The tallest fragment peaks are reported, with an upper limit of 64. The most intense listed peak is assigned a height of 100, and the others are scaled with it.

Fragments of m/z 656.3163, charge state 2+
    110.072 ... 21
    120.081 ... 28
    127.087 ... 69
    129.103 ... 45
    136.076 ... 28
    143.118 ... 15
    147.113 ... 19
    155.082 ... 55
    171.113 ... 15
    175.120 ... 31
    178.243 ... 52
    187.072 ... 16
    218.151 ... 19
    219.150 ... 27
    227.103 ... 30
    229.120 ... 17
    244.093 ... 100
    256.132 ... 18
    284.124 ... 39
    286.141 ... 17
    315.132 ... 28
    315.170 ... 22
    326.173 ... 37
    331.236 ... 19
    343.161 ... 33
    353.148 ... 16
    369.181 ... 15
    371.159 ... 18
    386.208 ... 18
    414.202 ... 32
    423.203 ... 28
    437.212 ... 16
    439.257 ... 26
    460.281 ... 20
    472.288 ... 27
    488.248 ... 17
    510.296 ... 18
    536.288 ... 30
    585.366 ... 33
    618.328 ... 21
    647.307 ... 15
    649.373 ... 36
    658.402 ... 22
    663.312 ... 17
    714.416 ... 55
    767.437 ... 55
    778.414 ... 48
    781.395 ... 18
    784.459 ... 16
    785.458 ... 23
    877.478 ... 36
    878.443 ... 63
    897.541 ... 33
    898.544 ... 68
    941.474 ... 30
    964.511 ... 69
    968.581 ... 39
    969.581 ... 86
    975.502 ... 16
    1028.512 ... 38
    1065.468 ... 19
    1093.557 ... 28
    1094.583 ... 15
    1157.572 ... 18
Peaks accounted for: y1 175.120; y3 423.203; y4 536.288; y5 649.373; y6 778.414; y7 941.474; y8 1028.512; b2 155.082; b3 284.124; b4 371.159; y4-CH4SO 472.288; y6-CH4SO 714.416; y7-CH4SO 877.478; y8-CH4SO 964.511; y9-CH4SO 1093.557; b4-H2O 353.148; a2 127.087; a3 256.132; precursor-H2O++ 647.307; Imm-Y 136.076
Peptide matches:
1. GPESYEIITM[Oxidation]R (almost certain, 99%)
Modified residues: oxidation on M10
Formula: C56H90N14O20S
Calculated monoisotopic mass: 1310.6177 Da
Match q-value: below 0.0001
Order not fixed by the main ion series: G1-P2, T9-M10
Further peaks fit a co-eluting peptide: GGEVALQPVEIAK (2+), giving y1 147.113; y2 218.151; b3 244.093; y3 331.236; b4 343.161; b5 414.202; y4 460.281; y7 784.459; y8 897.541; y9 968.581

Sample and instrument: Source species: Moorella thermoacetica ATCC 39073. Sample details: strain: ATCC 39073. Digestion was done with trypsin. The instrument was Orbitrap Fusion Lumos, and the fragmentation method was HCD.